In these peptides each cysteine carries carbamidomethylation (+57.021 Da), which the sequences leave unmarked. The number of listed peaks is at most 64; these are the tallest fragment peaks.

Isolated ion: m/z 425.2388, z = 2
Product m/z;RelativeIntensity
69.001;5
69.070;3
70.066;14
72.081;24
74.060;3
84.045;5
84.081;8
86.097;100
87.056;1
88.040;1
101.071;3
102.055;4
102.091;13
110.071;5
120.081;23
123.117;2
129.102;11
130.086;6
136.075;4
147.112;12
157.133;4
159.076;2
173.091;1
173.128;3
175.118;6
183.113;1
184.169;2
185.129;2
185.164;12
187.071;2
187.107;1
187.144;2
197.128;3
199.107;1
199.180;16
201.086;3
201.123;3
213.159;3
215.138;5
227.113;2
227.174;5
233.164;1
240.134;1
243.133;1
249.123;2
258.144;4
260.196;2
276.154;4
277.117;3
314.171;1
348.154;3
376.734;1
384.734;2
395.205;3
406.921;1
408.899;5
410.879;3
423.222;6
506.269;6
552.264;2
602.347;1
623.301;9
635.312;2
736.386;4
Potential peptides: {"ILAEFEK": 0.99}
Chemical formula: C40H64N8O12; Backbone bonds with an ion: 6 of 6; Protein's organism: Danio rerio; Precursor neutral mass: 848.463 Da; Residues whose order the peaks leave open: none
Fragment matches: 84.045 [immonium E-H2O], 84.081 [immonium K-NH3], 86.097 [immonium L/I], 102.055 [immonium E], 120.081 [immonium F], 129.102 [y1-H2O], 130.086 [y1-NH3], 147.112 [y1], 157.133 [internal LA-CO], 173.091 [internal AE-CO], 185.129 [internal LA], 199.180 [a2], 201.086 [internal AE], 227.174 [b2], 249.123 [internal EF-CO], 258.144 [y2-H2O], 276.154 [y2], 277.117 [internal EF], 314.171 [internal LAE], 348.154 [internal AEF], 423.222 [y3], 552.264 [y4], 623.301 [y5], 736.386 [y6]

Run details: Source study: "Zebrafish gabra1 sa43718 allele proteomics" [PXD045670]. The analysed material came from Danio rerio. Sample details: material: whole brain homogenate. The digestion used trypsin. The mass spectrometer used for acquisition was Q Exactive.